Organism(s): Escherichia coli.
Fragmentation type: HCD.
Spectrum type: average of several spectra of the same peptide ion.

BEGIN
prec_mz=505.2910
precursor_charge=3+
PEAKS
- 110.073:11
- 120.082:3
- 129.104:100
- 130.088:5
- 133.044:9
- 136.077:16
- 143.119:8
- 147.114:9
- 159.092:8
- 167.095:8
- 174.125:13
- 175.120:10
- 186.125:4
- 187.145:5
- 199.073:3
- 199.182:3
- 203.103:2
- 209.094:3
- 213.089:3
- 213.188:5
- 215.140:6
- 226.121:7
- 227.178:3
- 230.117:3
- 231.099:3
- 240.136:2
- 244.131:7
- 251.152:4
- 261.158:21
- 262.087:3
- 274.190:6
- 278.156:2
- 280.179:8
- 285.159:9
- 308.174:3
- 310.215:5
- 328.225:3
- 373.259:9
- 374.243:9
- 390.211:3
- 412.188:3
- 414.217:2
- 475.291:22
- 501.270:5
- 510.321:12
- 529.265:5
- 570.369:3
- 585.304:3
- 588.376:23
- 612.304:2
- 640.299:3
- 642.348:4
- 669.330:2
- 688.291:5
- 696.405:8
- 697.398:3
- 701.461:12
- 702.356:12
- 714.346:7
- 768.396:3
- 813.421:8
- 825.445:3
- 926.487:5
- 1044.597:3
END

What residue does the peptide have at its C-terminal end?
K = lysine.

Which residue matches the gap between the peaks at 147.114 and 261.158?
A difference of 114.044 is observed; it matches asparagine (N), residue mass 114.043.

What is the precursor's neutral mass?
1512.851 Da, calculated as (m/z − 1.00728) × 3.

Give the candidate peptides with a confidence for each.
(+57.02)-VQGKDEVILTLNK - good

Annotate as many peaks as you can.
147.11 y1, 261.16 y2, 374.24 y3, 475.29 y4, 588.38 y5, 701.46 y6, 1044.60 y9, 285.16 b2, 585.30 b5, 714.35 b6, 813.42 b7, 130.09 y1-NH3, 244.13 y2-NH3, 570.37 y5-H2O, 129.10 a1, 186.13 internal-GK, 187.15 internal-LT-CO, 199.18 internal-IL-CO, 215.14 internal-LT, 227.18 internal-IL, 310.22 internal-ILT-H2O, 328.23 internal-ILT

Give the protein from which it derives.
DNA-directed RNA polymerase subunit alpha (rpoA, P0A7Z4), residues 92 to 104.

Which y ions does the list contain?
y1, y2, y3, y4, y5, y6 and y9.